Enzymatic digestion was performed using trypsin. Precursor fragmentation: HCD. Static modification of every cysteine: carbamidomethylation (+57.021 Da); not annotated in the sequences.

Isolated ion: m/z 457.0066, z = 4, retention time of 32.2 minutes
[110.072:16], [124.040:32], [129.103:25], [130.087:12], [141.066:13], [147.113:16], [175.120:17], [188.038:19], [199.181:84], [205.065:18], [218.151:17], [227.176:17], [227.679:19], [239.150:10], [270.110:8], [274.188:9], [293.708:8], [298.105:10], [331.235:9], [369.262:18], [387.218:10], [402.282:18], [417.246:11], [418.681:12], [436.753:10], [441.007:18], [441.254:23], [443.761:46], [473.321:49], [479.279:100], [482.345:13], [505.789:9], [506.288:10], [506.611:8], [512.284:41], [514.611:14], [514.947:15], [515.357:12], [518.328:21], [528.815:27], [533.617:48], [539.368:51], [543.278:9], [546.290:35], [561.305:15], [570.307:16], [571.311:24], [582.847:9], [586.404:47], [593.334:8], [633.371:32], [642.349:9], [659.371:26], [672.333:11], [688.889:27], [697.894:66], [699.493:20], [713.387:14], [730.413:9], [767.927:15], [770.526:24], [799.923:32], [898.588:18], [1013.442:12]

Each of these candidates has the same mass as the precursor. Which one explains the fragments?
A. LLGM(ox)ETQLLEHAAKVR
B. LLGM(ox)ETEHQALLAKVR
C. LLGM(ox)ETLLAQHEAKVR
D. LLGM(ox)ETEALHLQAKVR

LLGM(ox)ETEHQALLAKVR, listed as B. Matched b and y fragment ions: 12 for A, 18 for B, 12 for C and 13 for D.

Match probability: 99%
Explained peaks: 175.120 = y1 | 274.188 = y2 | 402.282 = y3 | 473.321 = y4 | 586.404 = y5 | 293.708 = y5 2+ | 699.493 = y6 | 770.526 = y7 | 898.588 = y8 | 518.328 = y9 2+ | 582.847 = y10 2+ | 633.371 = y11 2+ | 697.894 = y12 2+ | 514.611 = y13 3+ | 799.923 = y14 2+ | 533.617 = y14 3+ | 571.311 = y15 3+ | 227.176 = b2 | 688.889 = y12-H2O 2+ | 767.927 = y14-CH4SO 2+ | 199.181 = a2 | 441.007 = precursor-CH4SO 4+ | 205.065 = internal GM(ox) | 110.072 = immonium H | 441.254 = precursor-CH4SO 4+ M+1 | 514.947 = y13 3+ M+1